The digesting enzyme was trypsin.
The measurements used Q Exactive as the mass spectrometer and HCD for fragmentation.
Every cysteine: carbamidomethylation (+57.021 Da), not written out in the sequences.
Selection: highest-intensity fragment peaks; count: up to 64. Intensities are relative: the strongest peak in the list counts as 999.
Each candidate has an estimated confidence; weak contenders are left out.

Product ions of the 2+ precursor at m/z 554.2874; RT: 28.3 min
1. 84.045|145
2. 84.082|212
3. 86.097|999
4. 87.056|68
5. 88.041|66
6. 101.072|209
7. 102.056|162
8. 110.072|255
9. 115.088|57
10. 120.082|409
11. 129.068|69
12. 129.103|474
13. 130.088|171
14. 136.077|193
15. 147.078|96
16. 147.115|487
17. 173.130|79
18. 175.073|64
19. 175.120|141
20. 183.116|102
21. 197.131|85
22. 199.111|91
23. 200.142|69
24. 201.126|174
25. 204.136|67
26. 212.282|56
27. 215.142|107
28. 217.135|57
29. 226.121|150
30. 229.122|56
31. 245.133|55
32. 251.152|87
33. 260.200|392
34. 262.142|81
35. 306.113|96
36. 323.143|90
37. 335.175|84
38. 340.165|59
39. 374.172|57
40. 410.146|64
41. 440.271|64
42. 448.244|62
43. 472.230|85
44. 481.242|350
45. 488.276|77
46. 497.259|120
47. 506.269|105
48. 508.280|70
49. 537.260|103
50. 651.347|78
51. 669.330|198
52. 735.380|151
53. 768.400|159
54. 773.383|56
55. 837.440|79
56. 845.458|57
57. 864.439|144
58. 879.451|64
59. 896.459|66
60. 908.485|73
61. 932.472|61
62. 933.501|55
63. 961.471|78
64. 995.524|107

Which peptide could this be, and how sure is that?
1. NPQVYMDIK (prob. 99%)

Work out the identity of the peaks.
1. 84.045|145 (imm Q-NH3)
2. 84.082|212 (imm K-NH3)
3. 86.097|999 (imm L/I)
4. 87.056|68 (a1)
5. 88.041|66 (imm D)
6. 101.072|209 (imm Q)
7. 102.056|162 (unassigned)
8. 110.072|255 (unassigned)
9. 115.088|57 (unassigned)
10. 120.082|409 (unassigned)
11. 129.068|69 (unassigned)
12. 129.103|474 (y1-H2O)
13. 130.088|171 (y1-NH3)
14. 136.077|193 (imm Y)
15. 147.078|96 (unassigned)
16. 147.115|487 (y1)
17. 173.130|79 (unassigned)
18. 175.073|64 (unassigned)
19. 175.120|141 (unassigned)
20. 183.116|102 (unassigned)
21. 197.131|85 (unassigned)
22. 199.111|91 (unassigned)
23. 200.142|69 (unassigned)
24. 201.126|174 (unassigned)
25. 204.136|67 (unassigned)
26. 212.282|56 (unassigned)
27. 215.142|107 (unassigned)
28. 217.135|57 (unassigned)
29. 226.121|150 (unassigned)
30. 229.122|56 (unassigned)
31. 245.133|55 (unassigned)
32. 251.152|87 (unassigned)
33. 260.200|392 (y2)
34. 262.142|81 (unassigned)
35. 306.113|96 (unassigned)
36. 323.143|90 (b3-NH3)
37. 335.175|84 (y5^2)
38. 340.165|59 (b3)
39. 374.172|57 (unassigned)
40. 410.146|64 (unassigned)
41. 440.271|64 (unassigned)
42. 448.244|62 (unassigned)
43. 472.230|85 (unassigned)
44. 481.242|350 (unassigned)
45. 488.276|77 (unassigned)
46. 497.259|120 (y8^2)
47. 506.269|105 (y4)
48. 508.280|70 (unassigned)
49. 537.260|103 (unassigned)
50. 651.347|78 (unassigned)
51. 669.330|198 (y5)
52. 735.380|151 (unassigned)
53. 768.400|159 (y6)
54. 773.383|56 (unassigned)
55. 837.440|79 (unassigned)
56. 845.458|57 (unassigned)
57. 864.439|144 (unassigned)
58. 879.451|64 (y7-NH3)
59. 896.459|66 (y7)
60. 908.485|73 (unassigned)
61. 932.472|61 (unassigned)
62. 933.501|55 (unassigned)
63. 961.471|78 (unassigned)
64. 995.524|107 (unassigned)

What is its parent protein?
Peptidyl-prolyl cis-trans isomerase E (PPIE, Q9UNP9), residues 139 to 147.

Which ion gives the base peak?
Ion imm L/I is the peak at m/z 86.097: the immonium ion of leucine or isoleucine.

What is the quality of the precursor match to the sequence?
Against the calculated m/z of 554.2788, the error is +15.5 ppm.

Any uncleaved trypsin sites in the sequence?
Count: 0.